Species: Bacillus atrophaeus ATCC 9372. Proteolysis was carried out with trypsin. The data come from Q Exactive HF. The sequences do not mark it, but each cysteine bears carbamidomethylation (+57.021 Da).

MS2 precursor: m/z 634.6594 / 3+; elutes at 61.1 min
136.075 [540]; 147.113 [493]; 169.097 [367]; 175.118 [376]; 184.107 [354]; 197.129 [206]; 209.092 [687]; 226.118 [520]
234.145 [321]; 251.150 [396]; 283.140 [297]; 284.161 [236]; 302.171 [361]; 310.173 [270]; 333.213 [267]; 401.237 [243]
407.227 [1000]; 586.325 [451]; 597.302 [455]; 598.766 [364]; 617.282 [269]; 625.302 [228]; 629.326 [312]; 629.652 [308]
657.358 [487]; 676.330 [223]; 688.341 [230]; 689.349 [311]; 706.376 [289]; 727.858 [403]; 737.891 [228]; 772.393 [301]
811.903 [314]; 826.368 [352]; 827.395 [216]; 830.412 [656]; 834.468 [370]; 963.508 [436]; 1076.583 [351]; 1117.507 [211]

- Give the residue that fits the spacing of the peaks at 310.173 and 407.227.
  Observed difference: 97.054. Matching residue: proline (P). Residue mass: 97.053.

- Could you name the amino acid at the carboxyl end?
  Lysine, i.e. K.

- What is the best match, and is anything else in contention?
  #1 NKGESYFIEKEGLPYK (confident, 99%)

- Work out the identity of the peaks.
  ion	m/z
imm(Y)	136.075
y1	147.113
b2-NH3	226.118
b3-NH3	283.140
y2	310.173
y3	407.227
y6-NH3	689.349
y6	706.376
b7	826.368
y14 2+	830.412
y7	834.468
y8	963.508
y9	1076.583

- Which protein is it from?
  Glycosyltransferase (BATR1942_14760, A0ABM5M178), residues 363 to 378.

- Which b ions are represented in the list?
  b7.

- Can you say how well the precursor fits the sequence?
  The calculated m/z is 634.6596, so the error is -0.4 ppm.